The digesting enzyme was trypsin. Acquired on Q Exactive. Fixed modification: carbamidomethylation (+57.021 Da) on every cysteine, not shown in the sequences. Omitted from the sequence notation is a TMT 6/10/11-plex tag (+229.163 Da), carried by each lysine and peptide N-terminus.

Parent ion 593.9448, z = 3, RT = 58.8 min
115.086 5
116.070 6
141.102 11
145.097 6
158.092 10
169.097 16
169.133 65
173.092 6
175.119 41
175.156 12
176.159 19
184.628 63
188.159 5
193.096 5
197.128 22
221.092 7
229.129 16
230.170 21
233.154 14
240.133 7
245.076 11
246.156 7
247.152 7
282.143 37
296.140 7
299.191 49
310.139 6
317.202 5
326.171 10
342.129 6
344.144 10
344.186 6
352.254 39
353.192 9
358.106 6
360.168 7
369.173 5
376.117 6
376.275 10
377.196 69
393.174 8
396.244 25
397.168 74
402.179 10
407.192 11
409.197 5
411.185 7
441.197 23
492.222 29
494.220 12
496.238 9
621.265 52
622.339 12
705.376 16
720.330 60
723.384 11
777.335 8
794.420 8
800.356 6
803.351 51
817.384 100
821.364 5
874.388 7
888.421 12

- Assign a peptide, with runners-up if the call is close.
  S[+79.9663]PPETAAPVEDMAR
ID confidence: 0.99

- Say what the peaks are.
  175.119 is y1 | 246.156 is y2 | 377.196 is y3 | 492.222 is y4 | 621.265 is y5 | 817.384 is y7 | 409.197 is y7²⁺ | 888.421 is y8 | 397.168 is b1 | 494.220 is b2 | 821.364 is b5 | 158.092 is y1-NH3 | 229.129 is y2-NH3 | 360.168 is y3-NH3 | 800.356 is y7-NH3 | 396.244 is b2-H3PO4 | 622.339 is b4-H3PO4 | 723.384 is b5-H3PO4 | 803.351 is b5-H2O | 794.420 is b6-H3PO4 | 874.388 is b6-H2O | 369.173 is a1 | 141.102 is internal-AP-CO | 145.097 is internal-TA-CO | 169.097 is internal-AP | 169.133 is internal-PV-CO | 173.092 is internal-TA | 197.128 is internal-PV | 240.133 is internal-AAP | 245.076 is internal-ED | 326.171 is internal-PVE | 344.144 is internal-VED | 358.106 is internal-EDM-H2O | 376.117 is internal-EDM | 441.197 is internal-PVED | 496.238 is internal-PPETA | 230.170 is tag ion

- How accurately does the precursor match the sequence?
  Computed m/z 593.9444, giving +0.7 ppm error.

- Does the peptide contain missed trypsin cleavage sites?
  No, none.

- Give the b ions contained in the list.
  b1, b2 and b5.